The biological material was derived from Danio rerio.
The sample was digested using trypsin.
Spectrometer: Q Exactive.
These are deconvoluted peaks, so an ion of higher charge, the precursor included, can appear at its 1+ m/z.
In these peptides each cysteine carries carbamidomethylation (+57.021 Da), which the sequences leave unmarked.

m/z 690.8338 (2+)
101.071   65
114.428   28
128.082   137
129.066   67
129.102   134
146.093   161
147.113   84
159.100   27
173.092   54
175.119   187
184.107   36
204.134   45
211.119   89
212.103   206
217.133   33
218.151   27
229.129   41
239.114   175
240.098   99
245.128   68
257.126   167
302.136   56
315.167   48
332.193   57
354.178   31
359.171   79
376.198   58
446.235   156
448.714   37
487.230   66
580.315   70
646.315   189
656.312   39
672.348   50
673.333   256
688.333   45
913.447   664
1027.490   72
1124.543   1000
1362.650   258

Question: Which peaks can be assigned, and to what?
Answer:
175.119: y1 +R
688.333: y5
913.447: y7 +PQ
1027.490: y8 +N
1124.543: y9 +P
257.126: b2 +QQ
354.178: b3 +P
448.714: y7-NH3 2+
239.114: b2-H2O
240.098: b2-NH3
101.071: a1
229.129: a2
184.107: PN-CO internal
212.103: PN internal

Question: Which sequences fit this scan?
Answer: QQPNPQQEQQR [99%]